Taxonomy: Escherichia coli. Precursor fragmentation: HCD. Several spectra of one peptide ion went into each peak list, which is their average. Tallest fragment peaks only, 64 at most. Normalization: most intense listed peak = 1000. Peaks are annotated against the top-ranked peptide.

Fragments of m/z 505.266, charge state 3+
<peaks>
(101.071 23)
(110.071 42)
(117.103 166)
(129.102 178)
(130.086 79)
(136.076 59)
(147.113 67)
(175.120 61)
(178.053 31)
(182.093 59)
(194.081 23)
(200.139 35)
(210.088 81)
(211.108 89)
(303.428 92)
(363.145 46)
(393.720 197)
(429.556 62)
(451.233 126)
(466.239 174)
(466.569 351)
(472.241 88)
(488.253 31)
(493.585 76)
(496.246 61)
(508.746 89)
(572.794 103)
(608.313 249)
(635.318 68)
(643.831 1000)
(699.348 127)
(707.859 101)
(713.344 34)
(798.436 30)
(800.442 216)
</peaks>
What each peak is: 175.120: y1 +R, 488.253: y4 +ANQ, 393.720: y7^2 +AAR, 451.233: y8^2 +D, 508.746: y9^2 +D, 572.794: y10^2 +K, 608.313: y11^2 +A, 643.831: y12^2 +A, 429.556: y12^3, 707.859: y13^2 +Q, 472.241: y13^3, 635.318: y12-NH3^2, 699.348: y13-NH3^2, 211.108: b2-NH3, 200.139: a2, 101.071: imm(Q)
Matches:
#1 VQAAKDDAARANQR - 99%
Elemental formula: C60H104N24O22
Matched intensity: 57%
Bonds covered: 9 of 13
Protein match: Major outer membrane lipoprotein Lpp (lpp, P69776)
Position in protein: 55-68
Taxon: Escherichia coli
Residues whose order the peaks leave open: A8-R10, A11-Q13